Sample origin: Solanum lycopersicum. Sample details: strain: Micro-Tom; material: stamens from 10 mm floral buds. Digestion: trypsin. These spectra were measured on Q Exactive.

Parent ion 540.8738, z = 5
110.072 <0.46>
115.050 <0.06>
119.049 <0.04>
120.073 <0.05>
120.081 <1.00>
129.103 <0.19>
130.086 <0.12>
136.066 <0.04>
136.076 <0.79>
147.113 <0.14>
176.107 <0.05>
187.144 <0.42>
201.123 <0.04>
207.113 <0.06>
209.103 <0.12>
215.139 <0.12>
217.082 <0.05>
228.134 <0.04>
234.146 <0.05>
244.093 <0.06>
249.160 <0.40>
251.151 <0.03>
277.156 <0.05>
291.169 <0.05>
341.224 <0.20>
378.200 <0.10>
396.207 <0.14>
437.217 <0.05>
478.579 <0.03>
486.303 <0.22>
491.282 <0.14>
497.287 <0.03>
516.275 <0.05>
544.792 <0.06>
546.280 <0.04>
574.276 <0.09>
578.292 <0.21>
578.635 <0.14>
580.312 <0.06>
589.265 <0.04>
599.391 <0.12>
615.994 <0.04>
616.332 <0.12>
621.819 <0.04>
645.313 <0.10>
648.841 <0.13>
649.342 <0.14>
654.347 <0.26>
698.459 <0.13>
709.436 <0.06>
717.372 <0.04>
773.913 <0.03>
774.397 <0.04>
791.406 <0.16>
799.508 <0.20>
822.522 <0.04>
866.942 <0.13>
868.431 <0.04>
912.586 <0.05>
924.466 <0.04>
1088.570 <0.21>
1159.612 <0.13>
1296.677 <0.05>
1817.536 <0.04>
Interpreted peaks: 110.072 = immonium H, 115.050 = int(GG), 120.081 = immonium F, 129.103 = y1-H2O, 130.086 = y1-NH3, 136.076 = immonium Y, 147.113 = y1, 187.144 = int(TL-CO), 201.123 = int(SL), 209.103 = int(HA), 215.139 = int(TL), 217.082 = int(ES), 228.134 = int(LGG), 234.146 = y2, 244.093 = int(GGE), 249.160 = a2, 251.151 = int(LH), 277.156 = b2, 291.169 = y3, 378.200 = y4, 396.207 = y7^2+, 437.217 = int(ADLH), 478.579 = y13^3+, 491.282 = y5, 516.275 = y14^3+, 544.792 = y10^2+, 578.292 = y16^3+, 580.312 = y11^2+, 589.265 = b6-H2O, 615.994 = y17^3+, 648.841 = y12^2+, 649.342 = y12^2+ isotope, 654.347 = y6, 717.372 = y13^2+, 773.913 = y14^2+, 791.406 = y7, 866.942 = y16^2+, 1088.570 = y10, 1159.612 = y11, 1296.677 = y12
Best match: YLGGESFTLADLHHAPSLHYLSGSK
Reliability: firm, 99%
Alternatives: nothing close
Modified residues: none | Calculated mass: 2699.3344 Da | Explained intensity: 76% | Bonds covered: 15 of 24 | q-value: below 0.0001 | Order not shown by the fragments: Y1-L2, G3-T8, A10-D11, P16-L18